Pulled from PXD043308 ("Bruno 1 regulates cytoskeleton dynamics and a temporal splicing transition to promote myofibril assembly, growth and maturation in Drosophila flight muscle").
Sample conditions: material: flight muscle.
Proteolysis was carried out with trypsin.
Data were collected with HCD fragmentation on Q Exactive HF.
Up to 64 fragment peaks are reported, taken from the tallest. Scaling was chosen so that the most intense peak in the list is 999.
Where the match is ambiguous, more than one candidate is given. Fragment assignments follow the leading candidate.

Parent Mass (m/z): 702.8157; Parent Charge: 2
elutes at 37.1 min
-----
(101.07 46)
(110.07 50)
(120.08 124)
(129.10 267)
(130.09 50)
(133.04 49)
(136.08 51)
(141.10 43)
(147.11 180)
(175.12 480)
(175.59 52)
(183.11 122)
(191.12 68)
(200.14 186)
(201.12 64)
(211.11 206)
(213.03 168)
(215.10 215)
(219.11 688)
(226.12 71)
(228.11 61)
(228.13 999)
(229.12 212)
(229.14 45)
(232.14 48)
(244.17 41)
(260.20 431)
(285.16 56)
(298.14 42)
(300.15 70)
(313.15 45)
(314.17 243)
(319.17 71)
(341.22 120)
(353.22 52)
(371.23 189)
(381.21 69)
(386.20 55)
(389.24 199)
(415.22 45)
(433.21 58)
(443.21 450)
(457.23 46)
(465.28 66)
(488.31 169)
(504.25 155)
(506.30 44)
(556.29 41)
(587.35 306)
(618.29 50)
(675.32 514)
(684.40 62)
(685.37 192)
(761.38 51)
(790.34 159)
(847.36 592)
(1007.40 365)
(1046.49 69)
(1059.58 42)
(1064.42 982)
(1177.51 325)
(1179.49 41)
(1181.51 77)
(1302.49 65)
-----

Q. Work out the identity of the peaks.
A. 175.12 -> y1; 232.14 -> y2; 319.17 -> y3; 433.21 -> y4; 504.25 -> y5; 618.29 -> y6; 675.32 -> y7; 790.34 -> y8; 847.36 -> y9; 1007.40 -> y10; 1064.42 -> y11; 1177.51 -> y12; 228.13 -> b2; 341.22 -> b3; 211.11 -> b2-NH3; 381.21 -> b4-NH3; 200.14 -> a2; 285.16 -> internal NLG; 133.04 -> imm C(cam); 229.14 -> b2 13C

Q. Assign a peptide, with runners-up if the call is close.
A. LNLGC[+57.0215]GDGNANSGR [99%]